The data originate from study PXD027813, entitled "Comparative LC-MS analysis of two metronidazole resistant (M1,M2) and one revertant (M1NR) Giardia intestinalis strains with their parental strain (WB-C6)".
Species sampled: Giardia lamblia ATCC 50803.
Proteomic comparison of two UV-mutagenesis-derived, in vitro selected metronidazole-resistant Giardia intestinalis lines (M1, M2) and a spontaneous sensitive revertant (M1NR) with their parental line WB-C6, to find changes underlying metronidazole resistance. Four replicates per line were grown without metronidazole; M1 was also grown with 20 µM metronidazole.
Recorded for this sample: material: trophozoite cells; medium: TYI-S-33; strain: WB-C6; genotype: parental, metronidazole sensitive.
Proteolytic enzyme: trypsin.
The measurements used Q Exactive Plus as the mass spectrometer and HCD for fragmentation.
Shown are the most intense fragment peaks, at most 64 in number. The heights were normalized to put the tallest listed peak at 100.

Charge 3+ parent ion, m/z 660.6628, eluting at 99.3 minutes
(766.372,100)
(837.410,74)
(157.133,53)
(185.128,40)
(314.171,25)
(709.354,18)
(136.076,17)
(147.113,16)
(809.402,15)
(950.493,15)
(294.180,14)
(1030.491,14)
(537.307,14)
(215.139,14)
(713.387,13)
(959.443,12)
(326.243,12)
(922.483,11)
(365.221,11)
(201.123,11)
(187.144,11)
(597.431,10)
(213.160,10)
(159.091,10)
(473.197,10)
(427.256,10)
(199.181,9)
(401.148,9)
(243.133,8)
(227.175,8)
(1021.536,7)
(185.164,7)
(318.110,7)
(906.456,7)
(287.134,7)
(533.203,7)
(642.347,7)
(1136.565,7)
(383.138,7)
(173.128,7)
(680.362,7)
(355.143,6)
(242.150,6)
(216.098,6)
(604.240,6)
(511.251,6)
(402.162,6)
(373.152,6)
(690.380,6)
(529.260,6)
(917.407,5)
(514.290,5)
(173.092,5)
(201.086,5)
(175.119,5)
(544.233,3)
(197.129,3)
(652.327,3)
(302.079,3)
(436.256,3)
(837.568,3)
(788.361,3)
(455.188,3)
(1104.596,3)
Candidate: AIEISQAMDALAGGDTAAFK, very high, 99%
Chemical formula: C85H138N22O30S; Monoisotopic mass: 1978.9670 Da; Precursor mass error: -0.2 ppm; Bonds covered: 18 of 19; Species: Giardia intestinalis; Observed mass: 1978.967 Da
Peak labels: 147.113 y1, 157.133 a2, 173.092 int(TA), 173.128 int(IS-CO), 185.128 b2, 201.123 int(IS), 215.139 int(IE-CO), 216.098 int(SQ), 242.150 int(LAG), 243.133 int(IE), 287.134 int(SQA), 294.180 y2, 314.171 b3, 318.110 int(AMD), 365.221 y3, 427.256 b4, 436.256 y4, 514.290 b5, 537.307 y5, 642.347 b6, 652.327 y6, 709.354 y7, 713.387 b7, 766.372 y8, 837.410 y9, 950.493 y10, 959.443 b9, 1021.536 y11, 1030.491 b10, 1136.565 y12